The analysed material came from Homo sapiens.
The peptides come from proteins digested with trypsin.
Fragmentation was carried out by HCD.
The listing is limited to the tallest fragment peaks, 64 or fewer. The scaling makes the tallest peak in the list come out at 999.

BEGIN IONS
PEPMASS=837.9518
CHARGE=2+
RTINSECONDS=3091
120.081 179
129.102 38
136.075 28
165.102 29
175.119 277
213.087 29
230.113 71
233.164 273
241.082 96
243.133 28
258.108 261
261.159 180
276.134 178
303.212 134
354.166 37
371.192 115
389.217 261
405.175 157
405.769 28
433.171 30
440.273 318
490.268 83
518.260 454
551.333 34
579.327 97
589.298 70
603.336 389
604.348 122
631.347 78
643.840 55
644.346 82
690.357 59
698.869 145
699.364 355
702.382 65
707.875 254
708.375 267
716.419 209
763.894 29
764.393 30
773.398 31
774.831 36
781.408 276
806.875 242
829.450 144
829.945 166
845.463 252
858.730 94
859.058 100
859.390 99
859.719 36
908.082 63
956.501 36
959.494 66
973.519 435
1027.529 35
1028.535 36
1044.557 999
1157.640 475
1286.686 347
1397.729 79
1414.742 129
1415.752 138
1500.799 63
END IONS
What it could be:
1. IFQEIAQELYHKR: 99%
Theoretical neutral mass: 1673.8889 Da
Explained intensity: 81%
Bonds covered: 12 of 12
Protein match: Immunoglobulin superfamily member 6 (IGSF6, O95976)
Species: Homo sapiens
Measured neutral mass: 1673.889 Da
Fragment assignments:
1044.557 → y8
1157.640 → y9
518.260 → b4
973.519 → y7
603.336 → y4
699.364 → y11-NH3^2
1286.686 → y10
440.273 → y3
175.119 → y1
781.408 → y12^2
233.164 → a2
708.375 → y11^2 M+1
389.217 → b3
258.108 → int(QE)
707.875 → y11^2
845.463 → y6
716.419 → y5
261.159 → b2
120.081 → imm F
276.134 → int(FQ)
405.175 → int(FQE)
698.869 → y11-H2O^2
1415.752 → y11 M+1
303.212 → y2
1414.742 → y11
371.192 → int(QEI)
579.327 → y9^2
490.268 → a4
644.346 → y10^2 M+1
631.347 → b5
230.113 → int(QE-CO)
702.382 → b6
643.840 → y10^2
956.501 → y7-NH3
1028.535 → y8-NH3 M+1
1027.529 → y8-NH3
136.075 → imm Y
243.133 → int(EI)